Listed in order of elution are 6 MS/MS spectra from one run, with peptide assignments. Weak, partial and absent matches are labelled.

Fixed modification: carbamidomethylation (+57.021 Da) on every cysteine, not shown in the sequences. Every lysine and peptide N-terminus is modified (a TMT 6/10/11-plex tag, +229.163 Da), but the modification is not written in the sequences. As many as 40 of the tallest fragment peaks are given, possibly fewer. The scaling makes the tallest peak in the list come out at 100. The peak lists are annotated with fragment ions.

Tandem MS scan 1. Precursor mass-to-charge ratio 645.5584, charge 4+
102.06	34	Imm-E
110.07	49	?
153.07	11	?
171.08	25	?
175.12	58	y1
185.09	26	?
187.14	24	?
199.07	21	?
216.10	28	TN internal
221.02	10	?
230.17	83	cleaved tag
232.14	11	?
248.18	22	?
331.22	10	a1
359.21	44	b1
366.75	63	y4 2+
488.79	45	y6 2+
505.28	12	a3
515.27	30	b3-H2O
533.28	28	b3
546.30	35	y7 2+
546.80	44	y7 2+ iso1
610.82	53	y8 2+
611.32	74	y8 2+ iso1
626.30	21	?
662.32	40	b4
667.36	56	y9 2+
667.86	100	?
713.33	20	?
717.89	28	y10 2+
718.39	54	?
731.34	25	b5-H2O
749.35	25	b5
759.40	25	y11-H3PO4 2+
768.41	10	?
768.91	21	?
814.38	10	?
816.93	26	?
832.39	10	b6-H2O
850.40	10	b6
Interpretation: ESSESTNT[Phospho]TIEDEDTKVR 85% or ESSESTNTT[Phospho]IEDEDTKVR 5%

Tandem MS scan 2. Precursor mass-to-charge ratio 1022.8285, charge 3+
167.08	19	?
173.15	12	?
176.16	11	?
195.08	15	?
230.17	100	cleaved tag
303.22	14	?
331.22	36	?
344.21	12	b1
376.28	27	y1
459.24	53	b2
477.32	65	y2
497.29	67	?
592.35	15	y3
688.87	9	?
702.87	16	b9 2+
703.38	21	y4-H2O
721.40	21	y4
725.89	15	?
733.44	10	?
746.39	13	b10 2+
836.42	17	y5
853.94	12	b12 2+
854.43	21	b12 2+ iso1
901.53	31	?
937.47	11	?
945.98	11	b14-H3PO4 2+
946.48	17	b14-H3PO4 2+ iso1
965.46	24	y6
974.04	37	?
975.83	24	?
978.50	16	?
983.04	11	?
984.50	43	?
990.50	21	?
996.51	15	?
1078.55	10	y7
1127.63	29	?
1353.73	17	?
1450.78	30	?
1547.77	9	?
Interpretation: NDGVKESSESTNTT[Phospho]IEDEDTK 55% or NDGVKESSESTNT[Phospho]TIEDEDTK 35% or NDGVKESSEST[Phospho]NTTIEDEDTK 5%

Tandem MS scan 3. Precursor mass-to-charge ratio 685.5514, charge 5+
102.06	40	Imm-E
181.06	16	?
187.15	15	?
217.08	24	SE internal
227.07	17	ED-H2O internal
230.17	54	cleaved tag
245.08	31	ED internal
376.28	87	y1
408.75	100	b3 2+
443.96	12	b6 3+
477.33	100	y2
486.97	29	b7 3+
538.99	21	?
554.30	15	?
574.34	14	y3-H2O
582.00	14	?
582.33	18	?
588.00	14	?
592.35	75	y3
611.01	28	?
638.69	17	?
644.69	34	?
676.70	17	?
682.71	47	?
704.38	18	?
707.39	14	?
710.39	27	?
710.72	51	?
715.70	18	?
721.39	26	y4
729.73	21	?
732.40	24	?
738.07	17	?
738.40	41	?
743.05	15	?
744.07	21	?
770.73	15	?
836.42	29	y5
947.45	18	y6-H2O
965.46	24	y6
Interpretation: KNDGVKES[Phospho]SESTNTTIEDEDTK 20% or KNDGVKESS[Phospho]ESTNTTIEDEDTK 20% or KNDGVKESSES[Phospho]TNTTIEDEDTK 15% or KNDGVKESSESTNT[Phospho]TIEDEDTK 10%

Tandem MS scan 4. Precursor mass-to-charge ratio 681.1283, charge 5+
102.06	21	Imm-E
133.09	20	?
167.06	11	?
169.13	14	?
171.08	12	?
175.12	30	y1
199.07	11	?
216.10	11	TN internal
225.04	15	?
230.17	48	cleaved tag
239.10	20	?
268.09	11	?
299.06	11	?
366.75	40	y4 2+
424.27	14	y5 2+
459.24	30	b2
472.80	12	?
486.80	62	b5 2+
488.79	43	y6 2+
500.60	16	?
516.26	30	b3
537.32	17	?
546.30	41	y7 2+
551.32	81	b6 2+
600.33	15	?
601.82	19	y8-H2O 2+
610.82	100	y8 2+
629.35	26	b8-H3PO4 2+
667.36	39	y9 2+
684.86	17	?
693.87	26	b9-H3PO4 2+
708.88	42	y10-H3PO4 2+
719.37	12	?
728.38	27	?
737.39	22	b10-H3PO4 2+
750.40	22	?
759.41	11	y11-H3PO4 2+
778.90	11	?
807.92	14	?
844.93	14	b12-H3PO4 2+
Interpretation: NDGVKESS[Phospho]ESTNTT[Phospho]IEDEDTKVR 55% or NDGVKES[Phospho]SESTNTT[Phospho]IEDEDTKVR 25% or NDGVKESS[Phospho]ESTNT[Phospho]TIEDEDTKVR 10%

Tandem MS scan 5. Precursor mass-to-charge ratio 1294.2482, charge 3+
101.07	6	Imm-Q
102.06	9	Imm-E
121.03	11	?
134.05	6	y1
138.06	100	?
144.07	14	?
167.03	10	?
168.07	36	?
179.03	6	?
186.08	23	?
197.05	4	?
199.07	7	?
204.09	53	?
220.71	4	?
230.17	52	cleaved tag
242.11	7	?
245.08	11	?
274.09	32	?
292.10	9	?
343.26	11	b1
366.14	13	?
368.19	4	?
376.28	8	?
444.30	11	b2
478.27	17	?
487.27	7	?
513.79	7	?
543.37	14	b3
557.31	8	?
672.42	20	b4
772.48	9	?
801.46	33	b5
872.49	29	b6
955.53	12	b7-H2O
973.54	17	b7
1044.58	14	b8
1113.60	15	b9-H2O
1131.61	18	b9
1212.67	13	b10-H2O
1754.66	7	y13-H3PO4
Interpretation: LTVEEATASVSEGGGLQGISMKDS[Phospho]DEEDEEDD 40% or LTVEEATASVSEGGGLQGIS[Phospho]MKDSDEEDEEDD 35% or LTVEEATASVS[Phospho]EGGGLQGISMKDSDEEDEEDD 10% or LTVEEATAS[Phospho]VSEGGGLQGISMKDSDEEDEEDD 10%

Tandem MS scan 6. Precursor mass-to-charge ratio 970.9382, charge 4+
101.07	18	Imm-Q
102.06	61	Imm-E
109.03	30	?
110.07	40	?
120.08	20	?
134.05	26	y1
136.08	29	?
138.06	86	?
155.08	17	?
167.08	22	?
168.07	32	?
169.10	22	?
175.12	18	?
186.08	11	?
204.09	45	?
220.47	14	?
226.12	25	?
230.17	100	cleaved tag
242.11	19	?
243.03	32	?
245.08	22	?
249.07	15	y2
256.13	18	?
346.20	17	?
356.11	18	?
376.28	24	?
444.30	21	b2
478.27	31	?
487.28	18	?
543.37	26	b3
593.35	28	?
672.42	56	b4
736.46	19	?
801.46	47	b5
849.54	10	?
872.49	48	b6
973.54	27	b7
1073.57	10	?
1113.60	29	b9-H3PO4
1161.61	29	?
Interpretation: LTVEEATAS[Phospho]VSEGGGLQGISMKDSDEEDEEDD 45% or LTVEEATASVSEGGGLQGIS[Phospho]MKDSDEEDEEDD 15% or LTVEEATASVSEGGGLQGISMKDS[Phospho]DEEDEEDD 15% or LTVEEATASVS[Phospho]EGGGLQGISMKDSDEEDEEDD 10%

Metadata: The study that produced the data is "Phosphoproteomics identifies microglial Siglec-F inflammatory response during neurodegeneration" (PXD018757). The specimen is from Mus musculus. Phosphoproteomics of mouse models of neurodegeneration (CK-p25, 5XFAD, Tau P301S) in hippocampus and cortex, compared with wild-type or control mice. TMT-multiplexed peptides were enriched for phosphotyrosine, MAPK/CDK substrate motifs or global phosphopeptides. Experimental condition: method: TMT labelled, phosphopeptide enrichment, LC-MS/MS. Cleavage enzyme: trypsin. How were the ions fragmented? By HCD.